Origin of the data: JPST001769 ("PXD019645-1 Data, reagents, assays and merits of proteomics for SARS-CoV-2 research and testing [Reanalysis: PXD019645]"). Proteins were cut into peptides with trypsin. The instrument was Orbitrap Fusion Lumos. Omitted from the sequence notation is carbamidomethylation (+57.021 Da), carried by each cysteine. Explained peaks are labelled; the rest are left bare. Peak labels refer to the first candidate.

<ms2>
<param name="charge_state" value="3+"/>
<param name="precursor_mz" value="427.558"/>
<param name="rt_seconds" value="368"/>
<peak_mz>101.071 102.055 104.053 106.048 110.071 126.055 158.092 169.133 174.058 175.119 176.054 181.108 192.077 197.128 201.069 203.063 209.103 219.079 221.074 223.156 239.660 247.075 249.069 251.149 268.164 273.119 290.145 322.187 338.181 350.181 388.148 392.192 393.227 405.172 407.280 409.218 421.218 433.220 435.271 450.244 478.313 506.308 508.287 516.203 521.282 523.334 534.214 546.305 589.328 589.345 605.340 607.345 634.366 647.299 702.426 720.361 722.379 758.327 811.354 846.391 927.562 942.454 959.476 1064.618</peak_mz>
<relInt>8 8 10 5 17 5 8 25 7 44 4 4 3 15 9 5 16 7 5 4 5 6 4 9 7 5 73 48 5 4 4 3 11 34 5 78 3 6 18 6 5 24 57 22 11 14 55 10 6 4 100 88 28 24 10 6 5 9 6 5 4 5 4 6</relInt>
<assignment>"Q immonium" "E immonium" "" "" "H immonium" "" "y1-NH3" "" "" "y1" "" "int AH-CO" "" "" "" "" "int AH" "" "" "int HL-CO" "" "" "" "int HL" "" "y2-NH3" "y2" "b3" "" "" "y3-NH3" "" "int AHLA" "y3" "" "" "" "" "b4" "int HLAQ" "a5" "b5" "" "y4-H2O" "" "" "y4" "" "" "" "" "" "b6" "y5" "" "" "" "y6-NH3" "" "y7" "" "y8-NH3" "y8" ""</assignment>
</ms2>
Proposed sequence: IAHLAQIEDDR
ID confidence: 99%
Elemental formula: C54H89N17O19
Theoretical neutral mass: 1279.6521 Da
Share of listed intensity explained: 47%
Bonds covered: 8 of 10
Precursor neutral mass: 1279.652 Da
Residues the ladder does not order: I1-H3